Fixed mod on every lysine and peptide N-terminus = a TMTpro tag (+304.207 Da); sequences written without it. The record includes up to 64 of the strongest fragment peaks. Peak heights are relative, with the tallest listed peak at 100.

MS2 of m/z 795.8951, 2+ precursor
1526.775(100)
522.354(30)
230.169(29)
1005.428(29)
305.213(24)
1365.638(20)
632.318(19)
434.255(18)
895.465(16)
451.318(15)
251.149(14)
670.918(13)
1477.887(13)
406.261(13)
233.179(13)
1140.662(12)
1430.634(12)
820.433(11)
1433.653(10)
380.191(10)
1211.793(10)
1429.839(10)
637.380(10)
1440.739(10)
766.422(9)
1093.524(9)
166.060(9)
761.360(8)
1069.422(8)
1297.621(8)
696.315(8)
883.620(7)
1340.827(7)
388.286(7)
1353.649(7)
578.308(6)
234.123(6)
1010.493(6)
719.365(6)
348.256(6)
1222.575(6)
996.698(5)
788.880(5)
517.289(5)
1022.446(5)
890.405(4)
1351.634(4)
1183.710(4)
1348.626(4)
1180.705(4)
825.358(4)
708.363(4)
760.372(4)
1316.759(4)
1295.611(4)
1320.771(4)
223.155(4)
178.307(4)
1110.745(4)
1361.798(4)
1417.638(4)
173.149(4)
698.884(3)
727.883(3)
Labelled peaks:
m/z 522.354: y2 +KA
m/z 637.380: y3 +D
m/z 766.422: y4 +E
m/z 895.465: y5 +E
m/z 1010.493: y6 +D
m/z 434.255: b1 +E
m/z 696.315: b3 +M(+15.99)D
m/z 825.358: b4 +E
m/z 1069.422: b6 +ED
m/z 1093.524: y7-CH4SO
m/z 517.289: b2-CH4SO
m/z 632.318: b3-CH4SO
m/z 761.360: b4-CH4SO
m/z 890.405: b5-CH4SO
m/z 1005.428: b6-CH4SO
m/z 406.261: a1
m/z 305.213: cleaved tag
Leading candidate: EM(+15.99)DEEDKA (0.99)
Modified residues: oxidation on M2
Error: +1.0 ppm
Intensity explained: 33%
Backbone bonds with an ion: 6 of 7
Organism: Mus musculus
Precursor neutral mass: 1589.776 Da

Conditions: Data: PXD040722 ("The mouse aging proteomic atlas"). Taxonomy: Mus musculus. Sample details: strain: C57BL/6J; genotype: wild type; mixed in run: ages 6, 15, 24 and 30 months. Digested with trypsin. What were the spectra measured on? Orbitrap Fusion Lumos.